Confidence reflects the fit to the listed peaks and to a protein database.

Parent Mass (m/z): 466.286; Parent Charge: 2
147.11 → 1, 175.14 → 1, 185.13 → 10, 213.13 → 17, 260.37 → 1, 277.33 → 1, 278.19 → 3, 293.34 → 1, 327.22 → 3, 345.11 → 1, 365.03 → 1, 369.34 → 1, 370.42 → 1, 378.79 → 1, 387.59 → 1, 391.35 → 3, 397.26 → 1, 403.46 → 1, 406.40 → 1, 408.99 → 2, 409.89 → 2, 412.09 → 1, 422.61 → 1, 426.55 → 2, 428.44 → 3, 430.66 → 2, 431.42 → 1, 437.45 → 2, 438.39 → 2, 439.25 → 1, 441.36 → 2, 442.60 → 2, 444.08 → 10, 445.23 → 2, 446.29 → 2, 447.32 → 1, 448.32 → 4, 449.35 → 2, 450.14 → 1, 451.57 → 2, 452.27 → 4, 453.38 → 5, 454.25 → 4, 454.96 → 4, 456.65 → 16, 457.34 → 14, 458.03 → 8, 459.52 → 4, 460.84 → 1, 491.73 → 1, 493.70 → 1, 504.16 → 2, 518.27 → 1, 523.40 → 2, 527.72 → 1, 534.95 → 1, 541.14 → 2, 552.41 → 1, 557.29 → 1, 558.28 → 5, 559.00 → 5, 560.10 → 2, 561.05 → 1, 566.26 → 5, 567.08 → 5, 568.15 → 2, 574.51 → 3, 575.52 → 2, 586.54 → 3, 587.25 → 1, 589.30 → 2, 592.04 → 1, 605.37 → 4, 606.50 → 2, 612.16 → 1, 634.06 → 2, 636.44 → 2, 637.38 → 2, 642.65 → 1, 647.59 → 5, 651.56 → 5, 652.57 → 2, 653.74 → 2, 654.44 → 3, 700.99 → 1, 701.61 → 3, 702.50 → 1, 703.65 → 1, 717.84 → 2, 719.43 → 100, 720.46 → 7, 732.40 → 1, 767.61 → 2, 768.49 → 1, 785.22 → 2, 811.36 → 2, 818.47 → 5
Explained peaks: y2 278.19; y3 391.35; y5 605.37; y6 719.43; y7 818.47; b2 213.13; b3 327.22; b6 654.44; a2 185.13; prec-H2O++ 457.34; prec-NH3++ 458.03; y5 isotope 606.50; y6 isotope 720.46
Matches:
1. IVNTLLMK 99%
Mods: none; Share of listed intensity explained: 48%; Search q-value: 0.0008; Precursor neutral mass: 930.557 Da

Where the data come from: Species listed for the study: Bathymodiolus thermophilus and Bathymodiolus azoricus. Conditions of this sample: material: gill tissue. The digesting enzyme was trypsin. Expect fragment mass errors of up to 0.5 m/z.